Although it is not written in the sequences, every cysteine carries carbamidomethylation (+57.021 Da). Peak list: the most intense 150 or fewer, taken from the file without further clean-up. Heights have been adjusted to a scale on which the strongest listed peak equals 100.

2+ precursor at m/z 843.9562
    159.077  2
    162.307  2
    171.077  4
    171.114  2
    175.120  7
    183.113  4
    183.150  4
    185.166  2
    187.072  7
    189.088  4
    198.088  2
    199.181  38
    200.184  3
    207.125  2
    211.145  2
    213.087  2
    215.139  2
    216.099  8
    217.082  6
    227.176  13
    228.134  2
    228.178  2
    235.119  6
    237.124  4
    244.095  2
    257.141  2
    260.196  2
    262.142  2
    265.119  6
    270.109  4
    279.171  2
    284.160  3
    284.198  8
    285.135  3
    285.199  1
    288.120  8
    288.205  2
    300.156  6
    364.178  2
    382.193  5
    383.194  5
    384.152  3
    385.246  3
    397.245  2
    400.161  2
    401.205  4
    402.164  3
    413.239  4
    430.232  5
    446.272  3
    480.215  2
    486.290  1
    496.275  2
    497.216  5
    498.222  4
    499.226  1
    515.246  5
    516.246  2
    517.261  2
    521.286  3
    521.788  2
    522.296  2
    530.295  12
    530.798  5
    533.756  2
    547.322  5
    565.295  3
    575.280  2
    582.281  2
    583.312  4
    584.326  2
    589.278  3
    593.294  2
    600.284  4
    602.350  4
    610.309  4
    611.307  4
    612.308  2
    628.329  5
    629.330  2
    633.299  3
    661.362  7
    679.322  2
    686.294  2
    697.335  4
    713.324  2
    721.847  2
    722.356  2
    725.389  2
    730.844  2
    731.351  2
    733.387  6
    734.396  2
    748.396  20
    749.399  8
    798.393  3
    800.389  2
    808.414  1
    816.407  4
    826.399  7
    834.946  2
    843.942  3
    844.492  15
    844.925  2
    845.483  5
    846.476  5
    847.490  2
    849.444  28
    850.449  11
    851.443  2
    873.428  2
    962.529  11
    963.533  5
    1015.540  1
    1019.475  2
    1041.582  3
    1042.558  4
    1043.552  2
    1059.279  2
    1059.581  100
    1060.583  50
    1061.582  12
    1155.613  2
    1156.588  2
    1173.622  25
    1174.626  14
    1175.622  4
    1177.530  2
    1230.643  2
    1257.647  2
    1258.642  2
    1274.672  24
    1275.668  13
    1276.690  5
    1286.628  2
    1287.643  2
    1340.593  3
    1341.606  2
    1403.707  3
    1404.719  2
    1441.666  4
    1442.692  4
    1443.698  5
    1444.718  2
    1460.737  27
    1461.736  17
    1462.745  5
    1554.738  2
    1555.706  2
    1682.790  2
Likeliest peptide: LIGETNPLTSNTGTIR (0.99)
Chemical formula: C71H123N21O26 | Share of listed intensity explained: 70% | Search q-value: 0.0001 | Measured neutral mass: 1685.898 Da
Ion assignments:
m/z 159.077: TG internal
m/z 171.077: TS-H2O internal
m/z 171.114: IG internal
m/z 175.120: y1
m/z 183.150: PL-CO internal
m/z 187.072: GE internal
m/z 189.088: TS internal
m/z 198.088: TN-H2O internal
m/z 199.181: a2
m/z 200.184: a2 isotope
m/z 211.145: PL internal
m/z 215.139: LT internal
m/z 216.099: TN internal
m/z 227.176: b2
m/z 228.178: b2 isotope
m/z 270.109: GET-H2O internal
m/z 284.198: b3
m/z 285.199: b3 isotope
m/z 288.120: GET internal
m/z 288.205: y2
m/z 300.156: IGE internal
m/z 385.246: a4
m/z 401.205: IGET internal
m/z 402.164: GETN internal
m/z 413.239: b4
m/z 446.272: y4
m/z 496.275: b5-H2O
m/z 521.286: y10-H2O++
m/z 521.788: y10-H2O++ isotope
m/z 530.295: y10++
m/z 530.798: y10++ isotope
m/z 547.322: y5
m/z 628.329: b6
m/z 629.330: b6 isotope
m/z 661.362: y6
m/z 725.389: b7
m/z 748.396: y7
m/z 749.399: y7 isotope
m/z 834.946: p-H2O++
m/z 849.444: y8
m/z 850.449: y8 isotope
m/z 962.529: y9
m/z 963.533: y9 isotope
m/z 1041.582: y10-H2O
m/z 1042.558: y10-NH3
m/z 1043.552: y10-NH3 isotope
m/z 1059.581: y10
m/z 1060.583: y10 isotope
m/z 1061.582: y10 2nd isotope
m/z 1155.613: y11-H2O
m/z 1156.588: y11-NH3
m/z 1173.622: y11
m/z 1174.626: y11 isotope
m/z 1175.622: y11 2nd isotope
m/z 1257.647: y12-NH3
m/z 1258.642: y12-NH3 isotope
m/z 1274.672: y12
m/z 1275.668: y12 isotope
m/z 1403.707: y13
m/z 1404.719: y13 isotope
m/z 1443.698: y14-NH3
m/z 1460.737: y14
m/z 1461.736: y14 isotope
m/z 1462.745: y14 2nd isotope

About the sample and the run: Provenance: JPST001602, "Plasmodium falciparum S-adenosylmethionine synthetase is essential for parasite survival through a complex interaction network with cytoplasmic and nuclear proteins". The sample: organism: Plasmodium falciparum; strain: NF54; extract: streptavidin pull-down of biotinylated proteins; method: nanoLC-MS/MS Orbitrap Exploris 480 DDA positive mode. Cleaved with trypsin. The technique used to fragment the peptides was HCD.